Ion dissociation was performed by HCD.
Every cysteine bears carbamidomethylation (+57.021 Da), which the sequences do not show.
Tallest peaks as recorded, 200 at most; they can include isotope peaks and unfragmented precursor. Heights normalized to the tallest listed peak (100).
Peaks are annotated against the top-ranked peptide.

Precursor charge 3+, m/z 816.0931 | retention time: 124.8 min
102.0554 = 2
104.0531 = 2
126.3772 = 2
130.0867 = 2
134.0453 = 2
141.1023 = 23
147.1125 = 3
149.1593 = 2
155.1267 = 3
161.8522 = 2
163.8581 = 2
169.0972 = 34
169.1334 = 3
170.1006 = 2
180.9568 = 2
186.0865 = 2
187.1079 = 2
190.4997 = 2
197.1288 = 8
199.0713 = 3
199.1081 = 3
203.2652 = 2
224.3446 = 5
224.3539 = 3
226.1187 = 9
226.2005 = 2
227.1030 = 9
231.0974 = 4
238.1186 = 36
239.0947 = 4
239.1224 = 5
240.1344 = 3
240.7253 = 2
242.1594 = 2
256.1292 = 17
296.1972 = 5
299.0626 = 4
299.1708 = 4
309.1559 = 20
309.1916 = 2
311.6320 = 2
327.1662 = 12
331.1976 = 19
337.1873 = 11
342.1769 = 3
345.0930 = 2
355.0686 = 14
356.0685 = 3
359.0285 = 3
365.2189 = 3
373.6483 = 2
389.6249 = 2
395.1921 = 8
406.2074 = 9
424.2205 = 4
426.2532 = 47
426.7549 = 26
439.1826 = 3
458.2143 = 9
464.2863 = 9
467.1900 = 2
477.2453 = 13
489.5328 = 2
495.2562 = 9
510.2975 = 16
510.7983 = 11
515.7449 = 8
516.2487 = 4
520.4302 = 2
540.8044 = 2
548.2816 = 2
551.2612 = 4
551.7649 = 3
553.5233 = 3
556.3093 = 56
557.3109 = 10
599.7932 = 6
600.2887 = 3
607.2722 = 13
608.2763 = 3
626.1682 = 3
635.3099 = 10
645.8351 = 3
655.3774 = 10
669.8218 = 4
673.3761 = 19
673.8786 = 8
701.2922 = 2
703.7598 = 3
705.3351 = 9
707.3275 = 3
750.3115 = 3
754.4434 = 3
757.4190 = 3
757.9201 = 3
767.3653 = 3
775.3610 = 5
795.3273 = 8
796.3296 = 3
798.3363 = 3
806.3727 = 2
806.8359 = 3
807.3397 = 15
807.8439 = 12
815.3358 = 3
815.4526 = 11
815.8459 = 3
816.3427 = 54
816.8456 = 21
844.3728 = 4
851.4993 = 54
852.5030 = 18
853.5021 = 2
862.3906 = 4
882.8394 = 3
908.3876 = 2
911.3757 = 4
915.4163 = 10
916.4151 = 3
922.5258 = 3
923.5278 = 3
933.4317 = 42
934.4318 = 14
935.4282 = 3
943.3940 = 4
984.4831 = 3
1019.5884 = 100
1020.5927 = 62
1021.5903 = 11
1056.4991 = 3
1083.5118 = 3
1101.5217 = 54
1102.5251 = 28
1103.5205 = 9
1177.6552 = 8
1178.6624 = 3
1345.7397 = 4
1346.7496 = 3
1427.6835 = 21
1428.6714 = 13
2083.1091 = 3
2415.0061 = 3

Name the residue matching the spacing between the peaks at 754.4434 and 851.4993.
With a residue mass of 97.0528, proline (P) matches the gap of 97.0559.

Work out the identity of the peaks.
147.1125 → y1
331.1976 → y3
556.3093 → y5
655.3774 → y6
754.4434 → y7
851.4993 → y8
426.2532 → y8 2+
1019.5884 → y10
510.2975 → y10 2+
1177.6552 → y12
1345.7397 → y14
673.3761 → y14 2+
757.4190 → y16 2+
169.0972 → b2
395.1921 → b4
607.2722 → b6
775.3610 → b8
862.3906 → b9
933.4317 → b10
1101.5217 → b12
1427.6835 → b16
130.0867 → y1-NH3
915.4163 → b10-H2O
1083.5118 → b12-H2O
141.1023 → a2
169.1334 → int(PV-CO)
197.1288 → int(PV)
199.1081 → int(PE-CO)
226.1187 → int(PQ)
227.1030 → int(PE)
238.1186 → int(PAS-H2O)
240.1344 → int(APA)
256.1292 → int(PAS)
296.1972 → int(PVV)
327.1662 → int(PASA)
337.1873 → int(APAP)
365.2189 → int(PAPV)
424.2205 → int(PASAP)
439.1826 → int(PEPD)
464.2863 → int(PAPVV)
495.2562 → int(PASAPA)
102.0554 → imm E
170.1006 → b2 M+1
239.1224 → int(PAS-H2O) M+1
426.7549 → y8 2+ M+1
510.7983 → y10 2+ M+1
557.3109 → y5 M+1
608.2763 → b6 M+1
673.8786 → y14 2+ M+1
757.9201 → y16 2+ M+1
852.5030 → y8 M+1
853.5021 → y8 M+2
916.4151 → b10-H2O M+1
934.4318 → b10 M+1
935.4282 → b10 M+2
1020.5927 → y10 M+1
1021.5903 → y10 M+2
1102.5251 → b12 M+1
1103.5205 → b12 M+2
1178.6624 → y12 M+1
1346.7496 → y14 M+1

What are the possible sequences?
PAPEPDPASAPAPASAPAPVVPQPSK, 99%

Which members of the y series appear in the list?
y1, y3, y5, y6, y7, y8, y10, y12, y14 and y16.

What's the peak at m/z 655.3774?
The ion y6 accounts for m/z 655.3774: the last 6 residues (VPQPSK), charge 1+.

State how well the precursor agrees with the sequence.
The calculated m/z is 816.0919, so the error is +1.4 ppm.